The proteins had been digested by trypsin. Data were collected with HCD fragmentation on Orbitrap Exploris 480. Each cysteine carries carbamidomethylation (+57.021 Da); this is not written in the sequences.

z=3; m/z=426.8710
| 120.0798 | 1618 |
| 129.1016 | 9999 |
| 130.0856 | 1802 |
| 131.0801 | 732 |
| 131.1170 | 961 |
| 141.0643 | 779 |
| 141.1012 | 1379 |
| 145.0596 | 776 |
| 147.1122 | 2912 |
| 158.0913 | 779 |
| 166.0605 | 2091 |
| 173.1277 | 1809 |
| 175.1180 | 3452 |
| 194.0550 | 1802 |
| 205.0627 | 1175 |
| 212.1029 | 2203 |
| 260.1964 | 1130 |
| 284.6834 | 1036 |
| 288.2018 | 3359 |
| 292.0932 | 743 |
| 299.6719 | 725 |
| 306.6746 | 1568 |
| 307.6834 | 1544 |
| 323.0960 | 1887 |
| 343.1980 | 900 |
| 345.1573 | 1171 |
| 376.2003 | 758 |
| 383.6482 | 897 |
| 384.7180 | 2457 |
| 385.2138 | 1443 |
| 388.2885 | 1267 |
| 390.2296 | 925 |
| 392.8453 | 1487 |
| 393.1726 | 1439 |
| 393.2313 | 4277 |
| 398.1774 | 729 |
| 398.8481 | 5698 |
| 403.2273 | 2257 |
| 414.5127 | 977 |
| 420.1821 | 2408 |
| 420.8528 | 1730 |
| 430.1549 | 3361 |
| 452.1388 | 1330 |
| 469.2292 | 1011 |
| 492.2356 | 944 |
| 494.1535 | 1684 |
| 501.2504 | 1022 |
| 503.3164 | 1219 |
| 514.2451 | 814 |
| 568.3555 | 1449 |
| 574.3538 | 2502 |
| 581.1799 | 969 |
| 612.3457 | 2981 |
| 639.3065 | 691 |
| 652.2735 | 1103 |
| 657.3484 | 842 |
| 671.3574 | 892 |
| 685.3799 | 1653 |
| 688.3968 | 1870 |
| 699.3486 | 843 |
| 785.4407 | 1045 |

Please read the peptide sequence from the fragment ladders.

In neutral form, the 3+ precursor at m/z 426.8710 has a mass of 1277.591 Da.

y ladder, starting at 19.018 for water plus a proton, read from the C-terminus:
y1 147.1122: +128.0944 = K
y2 260.1964: +113.0842 = L/I
y3 388.2885: +128.0921 = K
y4 503.3164: +115.0279 = D
y5 574.3538: +71.0374 = A
y6 688.3968: +114.0430 = N
y7 785.4407: +97.0439 = P
End of the y ladder to MH+: 493.16 = a stretch of undetermined residues

Beginning at a proton (1.007), read the b ions from the N-terminus:
b2 205.0627: +204.0554 = possibly G + M(+15.99)
b3 292.0932: +87.0305 = S
b5 494.1535: +202.0603 = possibly A + M, or D + S

Sequence with mass gaps: <204.0554>S<202.0603>PNADKLK. Mass does not tell L from I, so L stands for either.

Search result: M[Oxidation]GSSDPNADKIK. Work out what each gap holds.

204.0554 Da is M[Oxidation]G, whose residues add up to 204.057.
202.0603 Da is SD, whose residues add up to 202.059.
Total: 1277.592 Da calculated, 1277.591 Da from the precursor.

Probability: 0.99
Marked peaks:
y1-18	129.10
y1-17	130.09
b2-64	141.06
y1	147.11
b2	205.06
y2	260.20
b3	292.09
y7-17(2+)	384.72
y3	388.29
y7(2+)	393.23
b5-64	430.15
b5	494.15
y4	503.32
y5	574.35
y6	688.40
y7	785.44